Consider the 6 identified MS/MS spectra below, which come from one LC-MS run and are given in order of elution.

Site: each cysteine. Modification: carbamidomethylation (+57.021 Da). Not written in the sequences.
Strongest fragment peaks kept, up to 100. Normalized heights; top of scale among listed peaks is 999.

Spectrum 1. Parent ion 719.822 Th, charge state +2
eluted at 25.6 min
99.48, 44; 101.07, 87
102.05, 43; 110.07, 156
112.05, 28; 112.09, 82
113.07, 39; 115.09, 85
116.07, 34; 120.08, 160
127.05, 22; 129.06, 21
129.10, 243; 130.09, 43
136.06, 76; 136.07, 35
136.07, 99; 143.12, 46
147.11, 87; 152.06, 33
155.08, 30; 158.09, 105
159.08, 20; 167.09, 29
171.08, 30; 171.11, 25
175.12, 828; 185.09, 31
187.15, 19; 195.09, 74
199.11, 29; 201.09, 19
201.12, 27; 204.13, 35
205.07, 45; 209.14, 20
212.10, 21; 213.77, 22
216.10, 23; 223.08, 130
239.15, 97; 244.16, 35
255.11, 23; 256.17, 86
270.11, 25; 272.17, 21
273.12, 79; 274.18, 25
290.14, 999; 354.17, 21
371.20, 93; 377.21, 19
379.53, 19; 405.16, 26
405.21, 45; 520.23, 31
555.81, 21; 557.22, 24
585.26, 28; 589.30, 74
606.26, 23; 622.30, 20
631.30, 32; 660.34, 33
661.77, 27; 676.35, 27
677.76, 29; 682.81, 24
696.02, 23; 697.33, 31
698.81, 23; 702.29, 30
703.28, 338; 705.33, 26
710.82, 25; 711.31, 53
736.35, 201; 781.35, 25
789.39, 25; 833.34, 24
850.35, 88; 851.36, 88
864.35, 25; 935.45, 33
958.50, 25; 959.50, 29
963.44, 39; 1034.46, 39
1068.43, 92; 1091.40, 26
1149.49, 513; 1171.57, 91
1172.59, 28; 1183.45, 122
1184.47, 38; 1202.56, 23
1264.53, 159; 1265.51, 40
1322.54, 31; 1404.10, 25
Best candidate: VRDGCDFIADDR, very strong
Chemical formula: C58H91N19O22S | Protein's organism: Phaeodactylum tricornutum
Explained peaks:
112.09  immonium R-NH3
120.08  immonium F
158.09  y1-NH3
175.12  y1
239.15  b2-NH3
256.17  b2
273.12  y2-NH3
290.14  y2
354.17  b3-NH3
371.20  b3
661.77  y11-NH3++
703.28  b6
711.31  parent-NH3++
736.35  y6
850.35  b7
963.44  b8
1034.46  b9
1068.43  y9
1149.49  b10
1183.45  y10
1264.53  b11
1322.54  y11-NH3

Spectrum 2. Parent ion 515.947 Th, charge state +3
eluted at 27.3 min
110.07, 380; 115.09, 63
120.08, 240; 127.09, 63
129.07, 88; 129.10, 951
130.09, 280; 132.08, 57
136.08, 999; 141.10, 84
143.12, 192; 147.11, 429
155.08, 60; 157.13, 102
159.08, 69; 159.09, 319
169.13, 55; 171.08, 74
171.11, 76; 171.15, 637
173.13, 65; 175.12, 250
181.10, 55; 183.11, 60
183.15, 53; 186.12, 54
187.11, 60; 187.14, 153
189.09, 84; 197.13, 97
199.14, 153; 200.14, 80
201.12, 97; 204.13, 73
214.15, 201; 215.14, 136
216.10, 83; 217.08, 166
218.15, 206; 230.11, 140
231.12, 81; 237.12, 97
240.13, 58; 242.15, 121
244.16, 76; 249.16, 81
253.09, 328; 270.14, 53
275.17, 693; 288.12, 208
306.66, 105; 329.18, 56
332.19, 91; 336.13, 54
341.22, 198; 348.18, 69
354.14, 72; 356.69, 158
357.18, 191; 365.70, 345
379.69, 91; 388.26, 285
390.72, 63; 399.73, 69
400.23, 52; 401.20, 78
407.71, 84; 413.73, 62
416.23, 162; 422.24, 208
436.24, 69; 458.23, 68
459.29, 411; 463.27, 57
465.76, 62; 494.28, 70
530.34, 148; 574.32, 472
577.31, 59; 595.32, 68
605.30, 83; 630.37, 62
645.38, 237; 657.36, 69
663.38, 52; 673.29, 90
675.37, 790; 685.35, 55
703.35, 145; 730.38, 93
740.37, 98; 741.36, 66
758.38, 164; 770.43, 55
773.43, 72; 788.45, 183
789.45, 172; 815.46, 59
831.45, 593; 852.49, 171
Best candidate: LKHDTYLTDAIGAK, very strong
Chemical formula: C69H112N18O22 | Protein's organism: Phaeodactylum tricornutum
Explained peaks:
110.07  immonium H
129.10  y1-H2O
130.09  y1-NH3
136.08  immonium Y
147.11  y1
200.14  y2-H2O
201.12  y2-NH3
218.15  y2
242.15  internal-AIG
275.17  y3
288.12  internal-TDA
329.18  y7-H2O++
336.13  internal-HDT-H2O
354.14  internal-HDT
379.69  b6++
388.26  y4
401.20  internal-LTDA
436.24  b7++
459.29  y5
494.28  b4
574.32  y6
577.31  b5-H2O
595.32  b5
657.36  y7-H2O
675.37  y7
740.37  b6-H2O
741.36  b6-NH3
758.38  b6
788.45  y8

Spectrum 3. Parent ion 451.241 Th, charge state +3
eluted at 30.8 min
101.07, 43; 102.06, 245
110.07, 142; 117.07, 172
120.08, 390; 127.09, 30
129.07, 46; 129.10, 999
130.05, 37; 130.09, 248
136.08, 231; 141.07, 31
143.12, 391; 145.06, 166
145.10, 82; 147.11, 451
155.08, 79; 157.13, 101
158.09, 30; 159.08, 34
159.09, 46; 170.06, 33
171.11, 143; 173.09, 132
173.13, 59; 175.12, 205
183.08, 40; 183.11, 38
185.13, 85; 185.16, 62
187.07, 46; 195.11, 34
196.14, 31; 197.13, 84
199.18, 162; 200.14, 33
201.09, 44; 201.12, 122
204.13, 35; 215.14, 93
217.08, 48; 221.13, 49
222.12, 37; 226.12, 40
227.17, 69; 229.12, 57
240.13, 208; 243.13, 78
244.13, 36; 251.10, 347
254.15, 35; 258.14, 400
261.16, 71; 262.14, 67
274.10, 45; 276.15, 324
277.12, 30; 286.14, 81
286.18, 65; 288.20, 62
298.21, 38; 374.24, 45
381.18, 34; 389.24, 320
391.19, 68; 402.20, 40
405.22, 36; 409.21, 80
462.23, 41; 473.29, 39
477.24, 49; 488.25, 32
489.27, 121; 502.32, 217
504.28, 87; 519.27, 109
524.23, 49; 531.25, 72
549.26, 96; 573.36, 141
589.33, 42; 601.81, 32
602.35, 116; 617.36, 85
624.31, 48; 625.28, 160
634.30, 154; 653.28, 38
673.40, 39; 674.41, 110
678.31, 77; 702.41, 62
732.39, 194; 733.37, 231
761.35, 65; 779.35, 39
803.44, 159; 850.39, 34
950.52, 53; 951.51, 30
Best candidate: SGEKFETALIEK, very strong
Chemical formula: C60H98N14O21 | Protein's organism: Phaeodactylum tricornutum
Explained peaks:
102.06  immonium E
117.07  a2
120.08  immonium F
129.10  y1-H2O
130.09  y1-NH3
145.06  b2
147.11  y1
258.14  y2-H2O
274.10  b3
276.15  y2
286.18  internal-TAL
298.21  internal-ALI
381.18  b7-H2O++
389.24  y3
402.20  b4
462.23  internal-GEKF
502.32  y4
531.25  b5-H2O
549.26  b5
573.36  y5
674.41  y6
678.31  b6
761.35  b7-H2O
779.35  b7
850.39  b8
950.52  y8

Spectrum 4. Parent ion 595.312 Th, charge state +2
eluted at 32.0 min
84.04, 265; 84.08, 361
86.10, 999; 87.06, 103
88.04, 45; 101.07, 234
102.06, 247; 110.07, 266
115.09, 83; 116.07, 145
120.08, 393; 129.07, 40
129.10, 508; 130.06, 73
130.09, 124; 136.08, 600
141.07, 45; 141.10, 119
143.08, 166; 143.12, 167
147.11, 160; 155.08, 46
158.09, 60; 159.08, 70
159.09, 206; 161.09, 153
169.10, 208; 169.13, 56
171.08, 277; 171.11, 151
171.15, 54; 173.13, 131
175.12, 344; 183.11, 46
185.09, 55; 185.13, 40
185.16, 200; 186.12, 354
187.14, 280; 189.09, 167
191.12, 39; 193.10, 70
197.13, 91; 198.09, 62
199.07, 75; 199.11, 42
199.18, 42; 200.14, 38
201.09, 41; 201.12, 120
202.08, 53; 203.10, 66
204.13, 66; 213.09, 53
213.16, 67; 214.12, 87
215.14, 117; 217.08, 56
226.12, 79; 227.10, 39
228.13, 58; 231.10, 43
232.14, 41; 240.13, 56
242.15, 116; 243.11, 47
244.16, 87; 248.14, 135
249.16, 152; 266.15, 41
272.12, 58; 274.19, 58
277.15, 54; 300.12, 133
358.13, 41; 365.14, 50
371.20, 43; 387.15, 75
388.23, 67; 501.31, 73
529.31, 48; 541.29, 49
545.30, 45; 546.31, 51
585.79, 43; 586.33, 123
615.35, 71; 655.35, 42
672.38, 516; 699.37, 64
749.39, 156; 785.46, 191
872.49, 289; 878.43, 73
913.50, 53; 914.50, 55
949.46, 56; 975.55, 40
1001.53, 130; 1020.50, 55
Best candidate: STESLGNLNVR, very strong
Chemical formula: C48H84N16O19 | Protein's organism: Phaeodactylum tricornutum
Explained peaks:
84.04  immonium E-H2O
86.10  immonium L/I
87.06  immonium N
102.06  immonium E
158.09  y1-NH3
161.09  a2
171.08  b2-H2O
175.12  y1
189.09  b2
274.19  y2
300.12  b3-H2O
387.15  b4-H2O
388.23  y3
501.31  y4
615.35  y5
655.35  y6-NH3
672.38  y6
785.46  y7
872.49  y8
1001.53  y9

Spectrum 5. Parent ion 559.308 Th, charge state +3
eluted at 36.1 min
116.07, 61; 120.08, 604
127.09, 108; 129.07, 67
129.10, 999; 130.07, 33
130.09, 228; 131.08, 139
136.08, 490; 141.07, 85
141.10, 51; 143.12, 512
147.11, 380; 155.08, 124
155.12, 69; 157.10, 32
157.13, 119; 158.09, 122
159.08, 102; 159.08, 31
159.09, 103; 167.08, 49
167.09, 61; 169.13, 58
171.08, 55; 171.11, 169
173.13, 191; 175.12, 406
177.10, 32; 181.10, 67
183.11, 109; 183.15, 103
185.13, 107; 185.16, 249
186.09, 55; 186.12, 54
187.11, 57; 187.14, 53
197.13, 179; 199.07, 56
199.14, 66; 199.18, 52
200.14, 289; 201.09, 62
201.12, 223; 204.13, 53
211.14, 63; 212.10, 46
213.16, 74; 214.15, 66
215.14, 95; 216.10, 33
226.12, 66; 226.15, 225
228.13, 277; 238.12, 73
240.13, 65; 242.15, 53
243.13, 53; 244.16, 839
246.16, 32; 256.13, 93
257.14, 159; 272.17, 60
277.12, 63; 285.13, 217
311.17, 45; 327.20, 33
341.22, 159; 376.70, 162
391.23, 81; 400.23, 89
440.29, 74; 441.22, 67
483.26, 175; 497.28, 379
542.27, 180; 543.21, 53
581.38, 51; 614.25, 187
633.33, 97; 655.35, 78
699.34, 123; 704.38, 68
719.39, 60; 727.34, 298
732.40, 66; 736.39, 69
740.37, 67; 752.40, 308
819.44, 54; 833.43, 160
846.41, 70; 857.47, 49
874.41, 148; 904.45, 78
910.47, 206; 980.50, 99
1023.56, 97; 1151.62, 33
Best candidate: AVPGTVQIGTPLTHER, very strong
Chemical formula: C73H122N22O23 | Protein's organism: Phaeodactylum tricornutum
Explained peaks:
143.12  a2
158.09  y1-NH3
171.11  b2
175.12  y1
376.70  y6++
441.22  y3
542.27  y4
655.35  y5
752.40  y6
910.47  y8
1023.56  y9
1151.62  y10
Likely interfering peptide: HFEEALFPK, charge 2, m/z 559.29; its peaks: y1 147.11, y2 244.16, b2 285.13, y3 391.23, b4 543.21, b5 614.25, b6 727.34, y7 833.43, b7 874.41, y8 980.50

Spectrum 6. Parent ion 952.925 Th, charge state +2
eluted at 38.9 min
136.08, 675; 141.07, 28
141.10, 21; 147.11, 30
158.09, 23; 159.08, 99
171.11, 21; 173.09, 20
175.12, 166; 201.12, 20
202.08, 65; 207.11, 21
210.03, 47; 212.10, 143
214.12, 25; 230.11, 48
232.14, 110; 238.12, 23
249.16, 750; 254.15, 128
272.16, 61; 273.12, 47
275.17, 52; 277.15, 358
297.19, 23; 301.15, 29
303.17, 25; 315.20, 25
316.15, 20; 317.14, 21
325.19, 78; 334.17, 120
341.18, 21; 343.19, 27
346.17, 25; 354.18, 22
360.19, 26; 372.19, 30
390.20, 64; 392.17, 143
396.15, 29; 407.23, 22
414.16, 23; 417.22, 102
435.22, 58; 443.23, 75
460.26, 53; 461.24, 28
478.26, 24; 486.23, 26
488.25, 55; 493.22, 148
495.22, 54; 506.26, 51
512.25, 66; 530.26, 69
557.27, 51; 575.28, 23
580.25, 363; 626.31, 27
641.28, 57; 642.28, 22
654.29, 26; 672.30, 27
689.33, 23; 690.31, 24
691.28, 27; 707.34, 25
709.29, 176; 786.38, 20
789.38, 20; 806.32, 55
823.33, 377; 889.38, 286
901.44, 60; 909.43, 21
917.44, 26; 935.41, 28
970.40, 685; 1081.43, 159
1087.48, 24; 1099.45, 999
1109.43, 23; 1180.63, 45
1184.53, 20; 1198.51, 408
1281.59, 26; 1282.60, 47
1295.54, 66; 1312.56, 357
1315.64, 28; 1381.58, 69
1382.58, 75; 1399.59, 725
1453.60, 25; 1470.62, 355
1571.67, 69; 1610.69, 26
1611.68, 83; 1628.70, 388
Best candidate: YLGTASNVEFNESTCGR, very strong
Chemical formula: C79H121N23O30S | Protein's organism: Phaeodactylum tricornutum
Explained peaks:
136.08  immonium Y
141.07  internal-GT-H2O
158.09  y1-NH3
159.08  internal-GT
171.11  internal-LG
173.09  internal-TA
175.12  y1
202.08  internal-SN
212.10  internal-GTA-H2O
214.12  internal-NV
230.11  internal-GTA
232.14  y2
249.16  a2
254.15  internal-LGT-H2O
272.16  internal-LGT
273.12  internal-ASN
277.15  b2
301.15  internal-SNV
317.14  internal-GTAS
334.17  b3
343.19  internal-LGTA
372.19  internal-ASNV
392.17  y3
407.23  a4
417.22  b4-H2O
435.22  b4
478.26  a5
488.25  b5-H2O
493.22  y4
506.26  b5
575.28  b6-H2O
580.25  y5
689.33  b7-H2O
690.31  b7-NH3
691.28  y6-H2O
707.34  b7
709.29  y6
789.38  b8-NH3
823.33  y7
917.44  b9-H2O
970.40  y8
1081.43  y9-H2O
1099.45  y9
1198.51  y10
1295.54  y11-NH3
1312.56  y11
1381.58  y12-H2O
1382.58  y12-H2O M+1
1399.59  y12
1453.60  y13-NH3
1470.62  y13
1571.67  y14
1610.69  y15-H2O
1611.68  y15-NH3
1628.70  y15

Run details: The sample under study is from Phaeodactylum tricornutum. The study follows the in vivo localisation of fluorescently tagged iron starvation induced proteins in the diatom Phaeodactylum tricornutum under different iron sources and iron status. A global proteomic analysis compared iron-deficient cells with iron-deficient cells exposed to the siderophore-analogue gallium-desferrichrome (Ga(III)-DFCH) to identify cellular responses to siderophores. Conditions of this sample: material: cells. The digest was prepared with trypsin. MS/MS acquired on Q Exactive Plus.